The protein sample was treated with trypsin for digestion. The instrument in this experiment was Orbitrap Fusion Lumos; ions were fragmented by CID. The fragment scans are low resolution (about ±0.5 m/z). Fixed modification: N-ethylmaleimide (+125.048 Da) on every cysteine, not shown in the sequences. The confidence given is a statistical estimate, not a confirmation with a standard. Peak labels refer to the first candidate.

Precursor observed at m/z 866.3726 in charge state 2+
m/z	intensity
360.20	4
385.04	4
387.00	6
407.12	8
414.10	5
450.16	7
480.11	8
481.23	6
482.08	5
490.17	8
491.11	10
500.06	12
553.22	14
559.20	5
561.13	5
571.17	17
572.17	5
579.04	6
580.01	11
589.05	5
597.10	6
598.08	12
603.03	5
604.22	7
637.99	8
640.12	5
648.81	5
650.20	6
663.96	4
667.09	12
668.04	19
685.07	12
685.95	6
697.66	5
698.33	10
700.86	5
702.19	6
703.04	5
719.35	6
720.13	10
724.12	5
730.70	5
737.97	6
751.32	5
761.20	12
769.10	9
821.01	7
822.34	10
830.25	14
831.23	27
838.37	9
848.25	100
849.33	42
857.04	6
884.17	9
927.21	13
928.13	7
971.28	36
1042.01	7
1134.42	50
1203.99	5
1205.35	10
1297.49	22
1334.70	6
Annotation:
- a4, 407.12
- y4, 450.16
- y5, 597.10
- b5, 598.08
- y6, 698.33
- y12^2+, 730.70
- y7-H2O, 751.32
- b6, 761.20
- b7-H2O, 830.25
- b7, 848.25
- b7 isotope, 849.33
- y8, 884.17
- y9, 971.28
- y10, 1134.42
- y11, 1297.49
Rank 1: VGDYYYSDATFSSEK
Estimated confidence: 99%
Modifications: none
Formula: C78H106N16O29
Calculated monoisotopic mass: 1730.7312 Da
Precursor error: -0.3 ppm
Cleavages seen: 8 of 14